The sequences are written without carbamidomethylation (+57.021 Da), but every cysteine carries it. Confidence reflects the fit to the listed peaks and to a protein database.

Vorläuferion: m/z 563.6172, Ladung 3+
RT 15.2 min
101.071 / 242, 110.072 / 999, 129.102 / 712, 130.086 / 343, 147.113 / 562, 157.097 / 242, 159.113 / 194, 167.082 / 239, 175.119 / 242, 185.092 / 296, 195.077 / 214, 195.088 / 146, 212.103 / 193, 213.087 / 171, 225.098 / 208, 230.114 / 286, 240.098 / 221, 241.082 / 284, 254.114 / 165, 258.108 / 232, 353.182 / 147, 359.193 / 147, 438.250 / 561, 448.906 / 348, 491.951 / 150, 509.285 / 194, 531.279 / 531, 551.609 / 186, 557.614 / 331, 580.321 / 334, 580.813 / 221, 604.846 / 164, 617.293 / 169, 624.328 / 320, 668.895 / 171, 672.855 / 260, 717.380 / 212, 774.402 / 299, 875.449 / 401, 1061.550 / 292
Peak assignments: Imm-H 110.072, y1-H2O 129.102, y1 147.113, y4 438.250, y11^2+ 531.279, y9 875.449, y14^3+ 448.906, y1-NH3 130.086, y6 580.321, precursor-H2O^3+ 557.614, y13^2+ 624.328, y8 774.402, int(SP) 185.092, y11 1061.550, a2 230.114, b2-NH3 241.082, y14^2+ 672.855, a1 101.071, int(SP-CO) 157.097, int(SP-H2O) 167.082, b2 258.108, b2-H2O 240.098, y12^2+ 580.813, y7 717.380, y5 509.285, b13-H2O^2+ 617.293, y7^2+ 359.193, int(GH) 195.088
Proposed peptide: QESPSVSVTGHAAPGHK (99%)
Theoretical neutral mass: 1687.8278 Da | Precursor mass error: +1.2 ppm | Intensity explained: 81% | Bond coverage: 12 of 16 | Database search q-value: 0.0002 | Precursor neutral mass: 1687.830 Da | Order taken from the database: Q1-E2, S7-V8, P14-H16

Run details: Protein digestion was performed with trypsin. The experiment used Q Exactive HF-X as its mass spectrometer.